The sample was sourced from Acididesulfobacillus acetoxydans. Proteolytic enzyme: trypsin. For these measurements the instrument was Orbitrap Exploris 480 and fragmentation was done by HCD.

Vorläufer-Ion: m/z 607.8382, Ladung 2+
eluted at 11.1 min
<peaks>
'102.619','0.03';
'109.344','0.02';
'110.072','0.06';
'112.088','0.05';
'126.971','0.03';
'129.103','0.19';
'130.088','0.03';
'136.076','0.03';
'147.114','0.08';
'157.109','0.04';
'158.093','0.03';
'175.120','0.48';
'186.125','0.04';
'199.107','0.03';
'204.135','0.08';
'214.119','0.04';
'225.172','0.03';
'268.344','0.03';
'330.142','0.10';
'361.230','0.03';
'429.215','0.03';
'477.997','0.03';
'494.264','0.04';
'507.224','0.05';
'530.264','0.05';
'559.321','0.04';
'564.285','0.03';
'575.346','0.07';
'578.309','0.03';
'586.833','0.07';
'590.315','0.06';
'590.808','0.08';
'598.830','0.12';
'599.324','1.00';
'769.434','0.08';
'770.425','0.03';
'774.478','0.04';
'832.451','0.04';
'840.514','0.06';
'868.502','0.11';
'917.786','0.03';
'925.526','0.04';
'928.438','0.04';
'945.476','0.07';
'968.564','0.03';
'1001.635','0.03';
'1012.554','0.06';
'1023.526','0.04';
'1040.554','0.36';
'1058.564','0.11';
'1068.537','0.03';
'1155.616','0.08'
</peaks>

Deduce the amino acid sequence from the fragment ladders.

Given a precursor m/z of 607.8382 and a charge of 2+, the neutral mass equals 1213.662 Da.

y series, reading in from the C-terminus, initial value water plus a proton (19.018):
y1 175.120: +156.102 = R
y? 559.321: +384.201 = a gap (residues unknown)
y? 945.476: +386.155 = a gap (residues unknown)
y? 1058.564: +113.088 = L/I
Subtract the last y ion from the whole peptide (MH+): 156.11 = R

The b series goes from the N-terminus, and its starting value is a proton (1.007):
b? 769.434: +768.427 = a gap (residues unknown)
b? 868.502: +99.068 = V
b? 925.526: +57.024 = G
b? 1040.554: +115.028 = D
MH+ minus water minus the last b ion: 156.10 = R

Joining the ladders at b 769.434 and y 559.321: 113.08 = L/I

What the steps support is RL{386.155}LVGDR; they leave the rest open. Each L may be isoleucine.

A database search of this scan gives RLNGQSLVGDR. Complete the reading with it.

NGQS weighs 386.155, for the gap of 386.155.
Calculated mass 1213.653 Da; observed 1213.662 Da.

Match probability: 99%
Interpreted peaks: 112.088: immonium R-NH3 | 157.109: y1-H2O | 158.093: y1-NH3 | 175.120: y1 | 330.142: y3-NH3 | 429.215: y4-NH3 | 559.321: y5 | 598.830: parent-H2O^2 | 599.324: parent-NH3^2 | 769.434: b7 | 868.502: b8 | 925.526: b9 | 945.476: y9 | 1012.554: a10 | 1023.526: b10-NH3 | 1040.554: b10 | 1058.564: y10